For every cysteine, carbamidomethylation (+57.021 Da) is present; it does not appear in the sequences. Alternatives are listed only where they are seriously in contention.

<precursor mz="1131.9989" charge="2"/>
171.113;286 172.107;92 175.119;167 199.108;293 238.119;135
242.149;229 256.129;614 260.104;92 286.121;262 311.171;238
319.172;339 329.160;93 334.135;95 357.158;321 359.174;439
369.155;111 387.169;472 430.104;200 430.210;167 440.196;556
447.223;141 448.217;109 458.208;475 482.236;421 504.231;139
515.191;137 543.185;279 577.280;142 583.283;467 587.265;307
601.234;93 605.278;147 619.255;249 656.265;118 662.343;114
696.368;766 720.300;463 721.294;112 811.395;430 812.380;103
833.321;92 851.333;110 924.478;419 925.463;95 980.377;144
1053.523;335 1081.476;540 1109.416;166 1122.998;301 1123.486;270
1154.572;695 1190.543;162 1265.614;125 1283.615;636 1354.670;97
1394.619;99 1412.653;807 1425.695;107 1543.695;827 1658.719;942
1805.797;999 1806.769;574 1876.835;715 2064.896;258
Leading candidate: TPGMAFDMEETELDLTYGSR, probability 99%
Formula: C96H147N23O36S2
Monoisotopic mass: 2261.9821 Da
Mass error: +0.5 ppm
Cleavages seen: 18 of 19
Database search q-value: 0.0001
Measured neutral mass: 2261.983 Da
What each peak is: 1805.797: y15+; 1658.719: y14+; 1543.695: y13+; 1412.653: y12+; 696.368: y6+; 1876.835: y16+; 1154.572: y10+; 1283.615: y11+; 256.129: b3+; 440.196: b5-H2O+; 1081.476: y19++; 458.208: b5+; 387.169: b4+; 583.283: y5+; 720.300: b7+; 359.174: a4+; 811.395: y7+; 482.236: y4+; 924.478: y8+; 319.172: y3+; 1053.523: y9+; 357.158: internal PGMA; 587.265: b6-H2O+; 1122.998: parent-H2O++; 199.108: b2+; 171.113: a2+; 1123.486: parent-NH3++; 286.121: internal PGM; 2064.896: y18+; 619.255: internal PGMAFD; 175.119: y1+; 430.210: a5+; 1109.416: b10+; 605.278: b6+; 980.377: b9+; 577.280: a6+; 504.231: internal PGMAF; 238.119: b3-H2O+; 1265.614: y11-H2O+; 369.155: b4-H2O+; 260.104: internal GMA

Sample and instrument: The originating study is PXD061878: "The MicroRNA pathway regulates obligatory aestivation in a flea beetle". Sampled organism(s): Psylliodes chrysocephalus. The sample: material: whole body, adult females (pool of 4). Digestion of the proteins employed trypsin. For these measurements the instrument was Q Exactive and fragmentation was done by HCD.